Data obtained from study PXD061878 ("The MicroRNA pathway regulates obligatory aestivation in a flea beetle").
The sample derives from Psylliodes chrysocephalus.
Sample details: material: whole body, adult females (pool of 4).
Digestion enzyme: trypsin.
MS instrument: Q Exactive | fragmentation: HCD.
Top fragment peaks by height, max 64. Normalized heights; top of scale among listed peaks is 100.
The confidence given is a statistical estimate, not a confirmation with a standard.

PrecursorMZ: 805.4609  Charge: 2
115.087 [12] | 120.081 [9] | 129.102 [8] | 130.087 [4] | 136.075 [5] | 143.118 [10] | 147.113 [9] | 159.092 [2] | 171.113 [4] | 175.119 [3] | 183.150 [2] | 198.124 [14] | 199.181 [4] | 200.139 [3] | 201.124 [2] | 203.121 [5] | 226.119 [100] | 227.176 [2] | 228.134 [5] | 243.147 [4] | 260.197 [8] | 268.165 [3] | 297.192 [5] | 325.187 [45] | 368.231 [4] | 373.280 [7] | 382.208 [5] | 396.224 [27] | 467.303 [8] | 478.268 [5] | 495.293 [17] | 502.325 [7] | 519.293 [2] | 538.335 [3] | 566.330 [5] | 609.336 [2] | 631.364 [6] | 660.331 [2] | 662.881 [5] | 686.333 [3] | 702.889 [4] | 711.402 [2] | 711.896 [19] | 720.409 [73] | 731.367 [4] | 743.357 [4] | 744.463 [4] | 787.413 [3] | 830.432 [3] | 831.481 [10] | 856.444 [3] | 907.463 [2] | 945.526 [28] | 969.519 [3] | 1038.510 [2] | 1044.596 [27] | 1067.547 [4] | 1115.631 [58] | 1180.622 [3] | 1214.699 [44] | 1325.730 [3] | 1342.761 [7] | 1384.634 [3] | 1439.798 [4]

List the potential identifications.
GLPQVAVNSLEELLK (99%)

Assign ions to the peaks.
129.102 → y1-H2O
130.087 → y1-NH3
143.118 → a2
147.113 → y1
171.113 → b2
198.124 → int PQ-CO
199.181 → int LL-CO
200.139 → int QV-CO
201.124 → int SL
226.119 → int PQ
227.176 → int LL
228.134 → int QV
260.197 → y2
268.165 → b3
325.187 → int PQV
368.231 → a4
373.280 → y3
396.224 → b4
478.268 → b5-NH3
495.293 → b5
502.325 → y4
538.335 → a6
566.330 → b6
609.336 → int PQVAVN
631.364 → y5
662.881 → y12-H2O(2+)
711.402 → y13-H2O(2+)
711.896 → y13-NH3(2+)
720.409 → y13(2+)
831.481 → y7
945.526 → y8
1044.596 → y9
1115.631 → y10
1214.699 → y11
1325.730 → y12-NH3
1342.761 → y12

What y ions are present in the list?
y1, y2, y3, y4, y5, y7, y8, y9, y10, y11, y12 and y13.